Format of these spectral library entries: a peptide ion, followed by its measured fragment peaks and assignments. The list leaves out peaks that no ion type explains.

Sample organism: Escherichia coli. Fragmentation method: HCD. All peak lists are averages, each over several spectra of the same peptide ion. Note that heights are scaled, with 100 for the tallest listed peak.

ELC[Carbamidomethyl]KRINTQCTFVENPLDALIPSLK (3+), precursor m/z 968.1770
(215.14 3) [a2]
(260.20 6) [y2]
(270.18 3) [y5-H2O^2]
(311.17 3) [internal-INT-H2O]
(325.19 3) [internal-NPL]
(326.17 20) [internal-PLD]
(329.18 5) [internal-INT]
(343.16 4) [internal-VEN]
(344.16 3) [internal-NTQ]
(347.23 5) [y3]
(397.21 7) [internal-PLDA]
(426.27 7) [y4-H2O]
(444.28 100) [y4]
(457.24 2) [internal-INTQ]
(490.23 3) [internal-FVEN]
(531.26 2) [b4]
(533.83 17) [y10^2]
(557.37 18) [y5]
(670.45 13) [y6]
(741.49 20) [y7]
(856.51 51) [y8]
(1066.65 25) [y10]
(1180.69 5) [y11]
(1292.70 3) [y12-NH3]
(1309.72 4) [y12]
Estimated probability: 99%

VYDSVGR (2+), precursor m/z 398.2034
(136.08 100) [Imm-Y]
(158.09 7) [y1-NH3]
(159.11 2) [internal-SV-CO]
(175.12 12) [y1]
(187.11 2) [internal-SV]
(203.07 2) [internal-DS]
(215.11 11) [y2-NH3]
(232.14 5) [y2]
(235.14 38) [a2]
(263.14 2) [b2]
(279.10 4) [internal-YD]
(314.18 5) [y3-NH3]
(331.21 4) [y3]
(348.12 3) [internal-YDS-H2O]
(366.13 3) [internal-YDS]
(400.23 2) [y4-H2O]
(418.24 54) [y4]
(515.26 5) [y5-H2O]
(516.25 4) [y5-NH3]
(533.27 70) [y5]
(696.33 36) [y6]
Estimated probability: 99%

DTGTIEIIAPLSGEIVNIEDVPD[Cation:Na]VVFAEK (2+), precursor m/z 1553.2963
(120.08 12) [Imm-F]
(129.10 16) [y1-H2O]
(130.09 12) [y1-NH3]
(147.11 25) [y1]
(189.09 12) [a2]
(215.14 20) [internal-TI]
(217.08 31) [b2]
(219.11 16) [internal-FA]
(242.11 14) [internal-TGT-H2O]
(247.15 12) [internal-VF]
(256.09 19) [b3-H2O]
(258.14 33) [y2-H2O]
(260.12 13) [internal-TGT]
(274.10 14) [b3]
(276.16 29) [y2]
(312.16 67) [internal-DVP]
(344.18 13) [internal-TIE]
(347.16 13) [a4]
(347.19 44) [y3]
(355.20 16) [internal-PLSG]
(357.14 100) [b4-H2O]
(373.21 13) [internal-TGTI]
(375.15 79) [b4]
(401.20 20) [internal-GTIE]
(460.24 14) [a5]
(470.23 73) [b5-H2O]
(484.24 25) [internal-PLSGE]
(488.24 33) [b5]
(494.26 70) [y4]
(589.29 13) [a6]
(593.33 26) [y5]
(597.33 14) [internal-PLSGEI]
(599.27 79) [b6-H2O]
(617.28 98) [b6]
(692.40 15) [y6]
(712.35 33) [b7-H2O]
(730.36 36) [b7]
(926.46 24) [y8]
(1025.53 36) [y9]
(1140.56 12) [y10]
Estimated probability: 99%